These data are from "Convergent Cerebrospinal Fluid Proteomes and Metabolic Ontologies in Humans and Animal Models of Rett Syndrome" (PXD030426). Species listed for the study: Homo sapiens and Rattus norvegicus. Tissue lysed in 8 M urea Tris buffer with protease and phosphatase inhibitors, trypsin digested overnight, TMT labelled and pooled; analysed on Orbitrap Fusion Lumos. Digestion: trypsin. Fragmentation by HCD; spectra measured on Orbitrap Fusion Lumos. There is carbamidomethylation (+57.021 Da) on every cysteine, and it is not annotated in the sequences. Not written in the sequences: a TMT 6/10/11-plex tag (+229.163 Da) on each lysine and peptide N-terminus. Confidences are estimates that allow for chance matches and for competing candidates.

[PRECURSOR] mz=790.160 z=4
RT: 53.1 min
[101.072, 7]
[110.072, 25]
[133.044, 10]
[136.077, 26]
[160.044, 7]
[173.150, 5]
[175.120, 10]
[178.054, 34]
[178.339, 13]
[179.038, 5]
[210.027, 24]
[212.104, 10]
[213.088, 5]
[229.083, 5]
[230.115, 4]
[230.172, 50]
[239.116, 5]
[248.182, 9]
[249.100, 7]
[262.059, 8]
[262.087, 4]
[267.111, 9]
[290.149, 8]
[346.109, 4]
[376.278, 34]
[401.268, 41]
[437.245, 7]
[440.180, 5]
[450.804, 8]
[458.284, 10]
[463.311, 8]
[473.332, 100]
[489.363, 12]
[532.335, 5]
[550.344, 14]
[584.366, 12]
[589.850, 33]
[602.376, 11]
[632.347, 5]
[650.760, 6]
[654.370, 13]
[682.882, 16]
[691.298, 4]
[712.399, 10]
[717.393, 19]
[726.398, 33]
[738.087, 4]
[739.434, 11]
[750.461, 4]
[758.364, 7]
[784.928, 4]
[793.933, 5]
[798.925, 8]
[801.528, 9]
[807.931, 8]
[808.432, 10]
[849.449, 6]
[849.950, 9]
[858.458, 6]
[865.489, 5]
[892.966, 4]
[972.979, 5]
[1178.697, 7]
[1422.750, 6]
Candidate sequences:
#1 KVDVYDEGSYTCSVQTQHEPK, 0.99
Mods: only the fixed ones
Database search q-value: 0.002
Measured neutral mass: 3156.611 Da
Annotation:
- 376.278: y1
- 473.332: y2
- 602.376: y3
- 739.434: y4
- 801.528: b3
- 401.268: b3++
- 450.804: b4++
- 532.335: b5++
- 1178.697: b6
- 589.850: b6++
- 654.370: b7++
- 682.882: b8++
- 726.398: b9++
- 807.931: b10++
- 858.458: b11++
- 584.366: y3-H2O
- 717.393: b9-H2O++
- 798.925: b10-H2O++
- 849.449: b11-H2O++
- 849.950: b11-NH3++
- 972.979: b13-H2O++
- 212.104: int QT-H2O
- 230.115: int QT
- 239.116: int HE-CO
- 249.100: int HE-H2O
- 262.087: int TC
- 267.111: int HE
- 101.072: Imm-Q
- 110.072: Imm-H
- 133.044: Imm-C(cam)
- 136.077: Imm-Y
- 230.172: tag ion
- 808.432: b10++ 13C